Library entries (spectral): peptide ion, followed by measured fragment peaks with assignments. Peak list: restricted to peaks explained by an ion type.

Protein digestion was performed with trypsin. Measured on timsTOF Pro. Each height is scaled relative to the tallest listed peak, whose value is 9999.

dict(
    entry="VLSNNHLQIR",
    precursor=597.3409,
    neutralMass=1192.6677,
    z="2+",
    peaks=[(416.254, 794, "y3"), (482.761, 1198, "y8-17^2+"), (529.348, 1861, "y4"), (666.409, 4765, "y5"), (780.438, 1744, "y6"), (894.490, 2995, "y7"), (981.523, 9999, "y8"), (1077.574, 1067, "y9-17"), (1094.615, 964, "y9")]
)
Estimated probability: 99%

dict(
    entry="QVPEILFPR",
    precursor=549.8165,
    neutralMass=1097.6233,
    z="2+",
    peaks=[(243.133, 215, "internal EI"), (272.170, 806, "y2"), (340.186, 355, "internal PEI"), (402.210, 441, "y3-17"), (419.239, 444, "y3"), (453.269, 387, "internal PEIL"), (515.296, 412, "y4-17"), (532.323, 2132, "y4"), (645.407, 5546, "y5"), (774.452, 2075, "y6"), (871.500, 9999, "y7")]
)
Estimated probability: 99%

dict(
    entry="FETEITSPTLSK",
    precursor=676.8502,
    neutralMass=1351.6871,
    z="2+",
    peaks=[(234.145, 577, "y2"), (249.121, 2293, "a2"), (286.141, 342, "internal TSP"), (347.228, 452, "y3"), (360.139, 715, "internal ETE"), (360.151, 577, "b3-18"), (378.164, 1155, "b3"), (387.184, 412, "internal TSPT"), (479.211, 491, "a4"), (489.195, 1799, "b4-18"), (507.203, 789, "b4"), (545.326, 4536, "y5"), (602.279, 707, "b5-18"), (632.359, 5771, "y6"), (667.847, 405, "p-18^2+"), (668.332, 514, "p-17^2+"), (721.341, 491, "b6"), (733.405, 9999, "y7"), (846.488, 6371, "y8"), (975.530, 3012, "y9"), (1076.579, 6635, "y10"), (1205.627, 353, "y11")]
)
Estimated probability: 99%